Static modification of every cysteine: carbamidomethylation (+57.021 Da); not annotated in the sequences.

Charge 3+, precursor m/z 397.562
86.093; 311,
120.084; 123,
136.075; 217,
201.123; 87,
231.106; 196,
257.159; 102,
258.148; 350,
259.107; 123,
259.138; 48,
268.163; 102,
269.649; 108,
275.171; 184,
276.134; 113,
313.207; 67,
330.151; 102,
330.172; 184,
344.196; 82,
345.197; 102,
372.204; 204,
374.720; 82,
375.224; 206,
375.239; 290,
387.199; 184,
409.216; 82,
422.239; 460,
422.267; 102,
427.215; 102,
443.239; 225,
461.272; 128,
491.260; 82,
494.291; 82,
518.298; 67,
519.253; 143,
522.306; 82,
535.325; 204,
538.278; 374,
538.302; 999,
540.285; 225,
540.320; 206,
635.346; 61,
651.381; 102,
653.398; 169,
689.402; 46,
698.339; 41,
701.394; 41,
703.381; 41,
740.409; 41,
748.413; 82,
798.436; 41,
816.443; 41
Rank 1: TLDLPIYVTR 99%
Elemental formula: C55H91N13O16; Monoisotopic mass: 1189.6707 Da; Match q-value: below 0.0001; From protein: Coatomer subunit alpha (COPA, P53621); Residues: 563-572; Measured neutral mass: 1189.664 Da
Annotation: y_3 at 375.239, y_4 at 538.302, y_4 2+ at 269.649, y_5 at 651.381, y_6 2+ at 374.720, b_3 at 330.172, b_6 at 653.398, b_7 at 816.443, y_2-NH3 at 259.138, b_7-H2O at 798.436, imm. Y at 136.075

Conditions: Derived from Homo sapiens. Conditions of this sample: strain: 585A1 induced pluripotent stem cell line; material: cells. Digestion protease: trypsin. Acquisition instrument: TripleTOF 5600.